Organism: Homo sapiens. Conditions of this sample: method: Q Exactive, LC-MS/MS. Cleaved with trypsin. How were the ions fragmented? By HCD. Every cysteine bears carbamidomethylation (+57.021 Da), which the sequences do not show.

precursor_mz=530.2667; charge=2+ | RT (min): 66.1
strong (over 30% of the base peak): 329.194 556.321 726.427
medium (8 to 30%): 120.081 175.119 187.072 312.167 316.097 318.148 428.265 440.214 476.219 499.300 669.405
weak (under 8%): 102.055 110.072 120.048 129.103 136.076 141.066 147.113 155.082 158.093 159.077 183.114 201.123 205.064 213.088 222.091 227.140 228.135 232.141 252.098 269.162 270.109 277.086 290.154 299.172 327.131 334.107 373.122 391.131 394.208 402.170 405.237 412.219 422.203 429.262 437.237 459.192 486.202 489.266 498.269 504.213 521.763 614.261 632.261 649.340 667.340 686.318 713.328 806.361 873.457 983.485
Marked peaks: 175.119 is y1 | 232.141 is y2 | 329.194 is y3 | 428.265 is y4 | 499.300 is y5 | 556.321 is y6 | 669.405 is y7 | 726.427 is y8 | 873.457 is y9 | 437.237 is y9²⁺ | 187.072 is b2 | 334.107 is b3 | 391.131 is b4 | 504.213 is b5 | 158.093 is y1-NH3 | 312.167 is y3-NH3 | 405.237 is y9-CH4SO²⁺ | 270.109 is b3-CH4SO | 316.097 is b3-H2O | 327.131 is b4-CH4SO | 373.122 is b4-H2O | 440.214 is b5-CH4SO | 486.202 is b5-H2O | 614.261 is b7-H2O | 667.340 is b8-CH4SO | 713.328 is b8-H2O | 159.077 is a2 | 476.219 is a5 | 498.269 is precursor-CH4SO²⁺ | 155.082 is PG internal | 205.064 is M(+15.99)G internal | 228.135 is GLG internal | 277.086 is EM(+15.99) internal | 299.172 is GLGA internal | 318.148 is M(+15.99)GL internal | 102.055 is Imm-E
Rank 1: GEM(+15.99)GLGAVPGR
Estimated confidence: 99%
Calculated mass: 1058.5179 Da; Precursor error: +0.9 ppm; Protein match: Putative hydroxypyruvate isomerase (HYI, Q5T013); Species: Homo sapiens; Precursor neutral mass: 1058.519 Da; Residues whose order the peaks leave open: G1-E2